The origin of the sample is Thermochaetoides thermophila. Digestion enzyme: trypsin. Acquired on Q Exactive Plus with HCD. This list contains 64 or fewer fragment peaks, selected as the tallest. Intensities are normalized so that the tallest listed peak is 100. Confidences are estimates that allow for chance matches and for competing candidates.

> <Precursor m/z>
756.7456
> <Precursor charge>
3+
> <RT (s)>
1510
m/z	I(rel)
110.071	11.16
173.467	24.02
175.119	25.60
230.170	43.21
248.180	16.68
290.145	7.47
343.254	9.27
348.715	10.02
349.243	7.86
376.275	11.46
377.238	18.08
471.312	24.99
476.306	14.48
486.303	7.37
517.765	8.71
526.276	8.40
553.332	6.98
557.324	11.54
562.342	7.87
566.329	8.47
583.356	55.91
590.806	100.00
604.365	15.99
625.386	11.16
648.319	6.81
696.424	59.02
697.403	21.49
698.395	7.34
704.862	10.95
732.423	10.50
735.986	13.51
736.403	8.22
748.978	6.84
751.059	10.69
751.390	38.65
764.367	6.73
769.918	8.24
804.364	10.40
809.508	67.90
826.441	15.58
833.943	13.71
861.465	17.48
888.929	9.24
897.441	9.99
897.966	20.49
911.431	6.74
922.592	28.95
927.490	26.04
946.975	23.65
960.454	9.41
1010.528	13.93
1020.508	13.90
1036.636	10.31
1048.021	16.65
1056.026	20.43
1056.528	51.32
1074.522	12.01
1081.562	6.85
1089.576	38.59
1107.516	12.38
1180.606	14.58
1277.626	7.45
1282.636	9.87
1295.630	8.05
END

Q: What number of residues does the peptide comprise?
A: The peptide is 19 residues long.

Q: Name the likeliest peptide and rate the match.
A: [TMT6plex]-IQPGAILNSAM[Oxidation]TENPPTLR
Chance of being right: 99%
Competing matches: none

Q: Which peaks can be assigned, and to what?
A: 175.119 (y1) | 230.170 (whole tag) | 343.254 (b1) | 471.312 (b2) | 486.303 (y4) | 566.329 (y5-NH3) | 583.356 (y5) | 625.386 (b4) | 696.424 (b5) | 697.403 (y6) | 809.508 (b6) | 826.441 (y7) | 922.592 (b7) | 927.490 (y8) | 1010.528 (y9-CH4SO) | 1036.636 (b8) | 1074.522 (y9) | 1081.562 (y10-CH4SO) | 1282.636 (y12-CH4SO)

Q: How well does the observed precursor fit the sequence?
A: A theoretical m/z of 756.7455 puts the error at +0.1 ppm.

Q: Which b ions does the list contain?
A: b1, b2, b4, b5, b6, b7 and b8.

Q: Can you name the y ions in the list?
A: y1, y4, y5, y6, y7, y8 and y9.

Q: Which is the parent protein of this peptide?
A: Large ribosomal subunit protein mL38 (CTHT_0028920, G0S7V2, Chaetomium thermophilum), residues 261 to 279.